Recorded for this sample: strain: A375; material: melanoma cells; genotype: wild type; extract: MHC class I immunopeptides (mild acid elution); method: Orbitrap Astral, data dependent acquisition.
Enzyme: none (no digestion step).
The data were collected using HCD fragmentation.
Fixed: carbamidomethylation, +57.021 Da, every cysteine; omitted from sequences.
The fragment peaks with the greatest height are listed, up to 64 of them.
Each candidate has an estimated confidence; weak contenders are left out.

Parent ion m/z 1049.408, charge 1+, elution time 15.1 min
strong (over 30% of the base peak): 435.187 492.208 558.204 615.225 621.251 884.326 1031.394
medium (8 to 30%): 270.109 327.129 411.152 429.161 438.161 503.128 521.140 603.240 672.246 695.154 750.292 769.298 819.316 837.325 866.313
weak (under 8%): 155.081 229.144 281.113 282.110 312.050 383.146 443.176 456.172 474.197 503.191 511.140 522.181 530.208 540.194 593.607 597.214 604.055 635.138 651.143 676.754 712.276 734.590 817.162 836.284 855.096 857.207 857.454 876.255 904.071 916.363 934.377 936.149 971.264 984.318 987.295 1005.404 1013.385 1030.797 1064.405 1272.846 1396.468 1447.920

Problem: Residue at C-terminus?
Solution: Phenylalanine (F).

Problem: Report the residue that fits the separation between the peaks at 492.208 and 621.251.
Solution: That is a gap of 129.043, so it matches glutamate (E) (residue mass 129.043).

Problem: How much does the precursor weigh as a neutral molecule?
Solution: 1048.401 Da; that is (m/z − 1.00728) times 1.

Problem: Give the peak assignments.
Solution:
492.208 → y5
615.225 → b6
435.187 → y4
1031.394 → precursor-H2O
558.204 → b5
884.326 → b9
621.251 → y6
769.298 → b8
837.325 → y8
429.161 → b4
327.129 → internal GPGD
750.292 → y7
603.240 → y6-H2O
270.109 → internal PGD
819.316 → y8-H2O
866.313 → b9-H2O
916.363 → y9-H2O
474.197 → y5-H2O
712.276 → b7
530.208 → a5
281.113 → y2
597.214 → b6-H2O
443.176 → internal PSEE
934.377 → y9
540.194 → b5-H2O
155.081 → internal GP

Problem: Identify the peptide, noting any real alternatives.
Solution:
1. DPSEEGPGDF (very strong)